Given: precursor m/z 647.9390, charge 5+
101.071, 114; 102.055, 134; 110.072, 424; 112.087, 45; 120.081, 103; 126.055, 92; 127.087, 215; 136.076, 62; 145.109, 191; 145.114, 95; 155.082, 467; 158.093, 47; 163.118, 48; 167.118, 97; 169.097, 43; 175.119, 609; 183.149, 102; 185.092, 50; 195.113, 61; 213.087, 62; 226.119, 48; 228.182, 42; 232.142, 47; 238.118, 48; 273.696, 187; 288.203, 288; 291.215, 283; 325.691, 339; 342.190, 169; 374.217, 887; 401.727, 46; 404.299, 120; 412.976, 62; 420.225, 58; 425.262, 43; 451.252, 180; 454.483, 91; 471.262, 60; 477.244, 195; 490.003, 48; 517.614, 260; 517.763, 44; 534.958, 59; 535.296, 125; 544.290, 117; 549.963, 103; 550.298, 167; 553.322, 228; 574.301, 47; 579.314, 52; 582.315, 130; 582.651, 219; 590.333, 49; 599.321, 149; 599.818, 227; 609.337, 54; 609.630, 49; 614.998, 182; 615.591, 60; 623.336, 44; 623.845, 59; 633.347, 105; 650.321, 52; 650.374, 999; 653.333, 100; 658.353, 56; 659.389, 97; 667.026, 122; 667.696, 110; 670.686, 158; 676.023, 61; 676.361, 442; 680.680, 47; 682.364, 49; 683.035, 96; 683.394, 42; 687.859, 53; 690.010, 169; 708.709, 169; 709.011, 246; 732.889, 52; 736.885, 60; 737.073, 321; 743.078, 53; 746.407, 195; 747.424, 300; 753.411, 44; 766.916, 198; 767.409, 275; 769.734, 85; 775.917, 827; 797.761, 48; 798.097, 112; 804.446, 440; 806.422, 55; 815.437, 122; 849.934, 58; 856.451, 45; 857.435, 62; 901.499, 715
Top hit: [+144.1021]-DRDSGVVGARPRAS[+79.9663]PPPQGPLPGPPGALHR
Match confidence: 60%
Other contenders: [+144.1021]-DRDS[+79.9663]GVVGARPRASPPPQGPLPGPPGALHR (confidence 30%)
Same sequence; the site is what is uncertain.
Protein's organism: Mus musculus
Ion assignments for the leading candidate:
650.374  y6
374.217  y7²⁺
775.917  b14-H3PO4²⁺
901.499  y9
175.119  y1
155.082  internal-GP
804.446  y8
110.072  imm(H)
325.691  y6²⁺
747.424  y7
709.011  b19³⁺
553.322  y5
127.087  internal-GP-CO
477.244  internal-PPPQG
145.109  cleaved tag
451.252  y9²⁺
690.010  b18³⁺
101.071  imm(Q)
633.347  y6-NH3
167.118  internal-PP-CO
195.113  internal-PP
420.225  internal-PPPQ
732.889  b13-NH3²⁺
579.314  b10²⁺
590.333  internal-PPQGPL
226.119  internal-PQ
574.301  internal-PPPQGP
232.142  a1
158.093  y1-NH3
112.087  imm(R-NH3)
425.262  y3

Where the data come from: The analysed material came from Mus musculus. Sample details: material: primary astrocytes; extract: singly phosphorylated peptides; fraction: 2. Proteolysis was carried out with trypsin. Mass spectrometer used: Q Exactive.